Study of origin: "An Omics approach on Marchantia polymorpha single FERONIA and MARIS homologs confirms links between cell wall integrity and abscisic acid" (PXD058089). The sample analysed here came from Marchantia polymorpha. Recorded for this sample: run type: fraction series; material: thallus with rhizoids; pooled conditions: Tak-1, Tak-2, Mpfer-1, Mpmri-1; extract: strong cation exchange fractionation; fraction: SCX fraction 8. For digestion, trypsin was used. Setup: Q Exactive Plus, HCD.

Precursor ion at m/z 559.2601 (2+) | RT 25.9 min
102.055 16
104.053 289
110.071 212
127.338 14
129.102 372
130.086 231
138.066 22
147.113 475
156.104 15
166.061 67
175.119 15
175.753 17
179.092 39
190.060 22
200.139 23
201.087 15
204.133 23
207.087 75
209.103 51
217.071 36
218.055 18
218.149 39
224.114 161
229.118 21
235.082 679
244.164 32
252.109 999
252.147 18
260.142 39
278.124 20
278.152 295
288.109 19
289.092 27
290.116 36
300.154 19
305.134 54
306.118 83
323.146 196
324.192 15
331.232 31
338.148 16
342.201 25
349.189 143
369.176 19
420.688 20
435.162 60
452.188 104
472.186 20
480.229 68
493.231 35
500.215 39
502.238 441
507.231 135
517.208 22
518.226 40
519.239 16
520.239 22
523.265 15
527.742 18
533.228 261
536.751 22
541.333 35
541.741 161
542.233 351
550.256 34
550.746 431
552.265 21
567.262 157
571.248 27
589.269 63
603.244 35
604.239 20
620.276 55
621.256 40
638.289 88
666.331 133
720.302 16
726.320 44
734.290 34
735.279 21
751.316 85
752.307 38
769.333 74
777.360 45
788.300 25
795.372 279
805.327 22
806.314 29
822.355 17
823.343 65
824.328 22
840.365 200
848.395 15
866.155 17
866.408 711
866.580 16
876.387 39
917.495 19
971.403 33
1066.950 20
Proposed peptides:
1. NHAEVSMAMK | 0.99
Mods: none
Precursor mass error: +0.0 ppm
Share of listed intensity explained: 77%
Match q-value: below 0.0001
Protein: oligopeptidase A (AXG93_4079s1310, A0A176VT97)
Precursor neutral mass: 1116.506 Da
Residues the ladder does not order: none
Fragment assignments:
| m/z | ion |
|---|---|
| 147.113 | y1+ +K |
| 278.152 | y2+ +M |
| 349.189 | y3+ +A |
| 480.229 | y4+ +M |
| 567.262 | y5+ +S |
| 666.331 | y6+ +V |
| 795.372 | y7+ +E |
| 866.408 | y8+ +A |
| 502.238 | y9++ +H |
| 252.109 | b2+ +NH |
| 323.146 | b3+ +A |
| 452.188 | b4+ +E |
| 638.289 | b6+ +VS |
| 769.333 | b7+ +M |
| 840.365 | b8+ +A |
| 420.688 | b8++ |
| 971.403 | b9+ +M |
| 129.102 | y1-H2O+ |
| 130.086 | y1-NH3+ |
| 260.142 | y2-H2O+ |
| 777.360 | y7-H2O+ |
| 848.395 | y8-H2O+ |
| 493.231 | y9-H2O++ |
| 235.082 | b2-NH3+ |
| 305.134 | b3-H2O+ |
| 306.118 | b3-NH3+ |
| 435.162 | b4-NH3+ |
| 620.276 | b6-H2O+ |
| 621.256 | b6-NH3+ |
| 751.316 | b7-H2O+ |
| 752.307 | b7-NH3+ |
| 822.355 | b8-H2O+ |
| 823.343 | b8-NH3+ |
| 224.114 | a2+ |
| 550.256 | p-H2O++ |
| 550.746 | p-NH3++ |
| 201.087 | internal AE |
| 209.103 | internal HA |
| 229.118 | internal EV |
| 290.116 | internal SMA |
| 300.154 | internal AEV |
| 338.148 | internal HAE |
| 102.055 | imm. E |
| 104.053 | imm. M |
| 110.071 | imm. H |